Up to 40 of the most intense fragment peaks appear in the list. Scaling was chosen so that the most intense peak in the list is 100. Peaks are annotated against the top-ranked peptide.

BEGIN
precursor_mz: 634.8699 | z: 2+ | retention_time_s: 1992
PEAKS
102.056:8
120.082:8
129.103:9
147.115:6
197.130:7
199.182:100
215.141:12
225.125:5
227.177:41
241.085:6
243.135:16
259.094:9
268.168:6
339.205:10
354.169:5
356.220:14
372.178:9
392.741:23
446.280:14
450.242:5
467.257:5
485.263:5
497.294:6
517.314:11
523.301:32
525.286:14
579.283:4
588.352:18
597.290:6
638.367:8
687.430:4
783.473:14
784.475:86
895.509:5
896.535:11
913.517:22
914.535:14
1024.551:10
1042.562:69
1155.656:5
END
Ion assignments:
147.115 y1
446.280 y3
517.314 y4
588.352 y5
687.430 y6
784.475 y7
392.741 y7^2
913.517 y8
1042.562 y9
1155.656 y10
227.177 b2
356.220 b3
485.263 b4
129.103 y1-18
895.509 y8-18
1024.551 y9-18
467.257 b4-18
199.182 a2
197.130 int. PV
215.141 int. IE-28
225.125 int. IE-18
241.085 int. EE-18
243.135 int. IE
259.094 int. EE
268.168 int. PVA
339.205 int. PVAA
354.169 int. IEE-18
372.178 int. IEE
525.286 int. PVAAW
638.367 int. PVAAWI
102.056 imm(E)
Candidate peptides:
1. LIEEPVAAWIK, probability 0.99
Mods: none; Chemical formula: C61H97N13O16; Calculated monoisotopic mass: 1267.7176 Da; Matched intensity: 85%; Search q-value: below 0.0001; Observed mass: 1267.725 Da

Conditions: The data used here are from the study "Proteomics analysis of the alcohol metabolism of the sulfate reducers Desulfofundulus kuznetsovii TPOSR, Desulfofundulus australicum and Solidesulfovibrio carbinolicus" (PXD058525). Conditions of this sample: material: cells; genotype: wild type; treatment: electron donor: ethanol; dose: 20 mM; medium: sulfate basal medium with cobalt and vitamin B12; time: mid-exponential phase. Digestion protease: trypsin. Mass spectrometer: Orbitrap Exploris 480. Fragmentation method: HCD.